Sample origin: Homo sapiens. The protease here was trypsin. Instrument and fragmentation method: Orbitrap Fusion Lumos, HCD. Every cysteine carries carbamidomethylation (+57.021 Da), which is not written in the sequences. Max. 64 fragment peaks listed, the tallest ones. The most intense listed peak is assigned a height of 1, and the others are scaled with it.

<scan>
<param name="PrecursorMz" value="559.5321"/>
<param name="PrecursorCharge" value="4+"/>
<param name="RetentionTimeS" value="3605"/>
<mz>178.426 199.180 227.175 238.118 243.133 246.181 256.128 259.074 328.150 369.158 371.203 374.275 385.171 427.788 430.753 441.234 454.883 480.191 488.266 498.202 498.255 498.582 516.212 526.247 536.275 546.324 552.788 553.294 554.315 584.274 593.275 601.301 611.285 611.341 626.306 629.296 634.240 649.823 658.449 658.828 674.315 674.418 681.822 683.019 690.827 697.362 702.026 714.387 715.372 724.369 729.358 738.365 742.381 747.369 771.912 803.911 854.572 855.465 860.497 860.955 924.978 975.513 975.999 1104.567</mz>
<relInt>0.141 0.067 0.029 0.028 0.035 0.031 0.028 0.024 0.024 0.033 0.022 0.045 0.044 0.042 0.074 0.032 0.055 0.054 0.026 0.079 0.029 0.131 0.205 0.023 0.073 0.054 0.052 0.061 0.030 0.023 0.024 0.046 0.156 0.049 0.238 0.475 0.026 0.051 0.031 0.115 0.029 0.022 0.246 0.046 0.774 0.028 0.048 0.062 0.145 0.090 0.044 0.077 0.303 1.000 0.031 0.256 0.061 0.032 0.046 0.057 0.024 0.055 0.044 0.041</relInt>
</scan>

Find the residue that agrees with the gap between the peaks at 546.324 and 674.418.
The step is 128.094; lysine (K) has residue mass 128.095 and matches it.

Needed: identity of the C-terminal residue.
That is lysine (K).

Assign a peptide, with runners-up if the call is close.
MGPTELLIEM[Oxidation]EDWKGDKVK
How sure: confident, 99%

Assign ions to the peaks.
246.181,y2
374.275,y3
546.324,y5
674.418,y6
860.497,y7
430.753,y7^2
488.266,y8^2
1104.567,y9
552.788,y9^2
626.306,y10^2
690.827,y11^2
747.369,y12^2
498.582,y12^3
803.911,y13^2
536.275,y13^3
924.978,y15^2
683.019,y17^3
702.026,y18^3
516.212,b5
629.296,b6
742.381,b7
855.465,b8
658.828,y11-64^2
681.822,y11-18^2
715.372,y12-64^2
738.365,y12-18^2
771.912,y13-64^2
369.158,b4-18
498.202,b5-18
611.285,b6-18
724.369,b7-18
601.301,a6
714.387,a7
199.180,int(LL-28)
227.175,int(LL)
238.118,int(GPT-18)
243.133,int(EL)
256.128,int(GPT)
328.150,int(PTE)
385.171,int(GPTE)
441.234,int(PTEL)
554.315,int(PTELL)
553.294,y9^2 13C

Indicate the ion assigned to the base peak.
Ion: y12^2. m/z: 747.369. Corresponds to the last 12 residues (IEMEDWKGDKVK), charge 2+.

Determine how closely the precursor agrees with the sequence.
A theoretical m/z of 559.5313 puts the error at +1.3 ppm.